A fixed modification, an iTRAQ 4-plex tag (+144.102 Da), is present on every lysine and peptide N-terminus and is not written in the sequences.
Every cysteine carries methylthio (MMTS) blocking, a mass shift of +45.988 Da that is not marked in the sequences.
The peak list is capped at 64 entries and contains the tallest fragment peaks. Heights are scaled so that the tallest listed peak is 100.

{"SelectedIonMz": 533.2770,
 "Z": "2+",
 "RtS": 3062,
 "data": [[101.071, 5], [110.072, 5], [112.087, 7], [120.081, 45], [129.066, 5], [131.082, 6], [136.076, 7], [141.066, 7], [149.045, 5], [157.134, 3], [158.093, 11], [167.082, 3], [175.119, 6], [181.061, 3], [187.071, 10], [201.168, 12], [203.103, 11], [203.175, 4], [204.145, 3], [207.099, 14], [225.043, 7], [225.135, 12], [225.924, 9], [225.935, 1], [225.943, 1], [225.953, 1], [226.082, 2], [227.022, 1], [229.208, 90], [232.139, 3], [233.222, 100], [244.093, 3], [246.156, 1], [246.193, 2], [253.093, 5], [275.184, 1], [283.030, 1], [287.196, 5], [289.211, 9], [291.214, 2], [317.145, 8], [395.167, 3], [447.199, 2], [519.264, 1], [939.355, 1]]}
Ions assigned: no assignments
Peptide call: unknown

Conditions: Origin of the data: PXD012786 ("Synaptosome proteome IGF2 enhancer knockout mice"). Material from Mus musculus was analysed. Recorded for this sample: strain: 129S1 background; material: striatal synaptosomes; itraq channels: wild type and Igf2 enhancer knockout striatum pools. The sample was digested using trypsin. Measured on Q Exactive.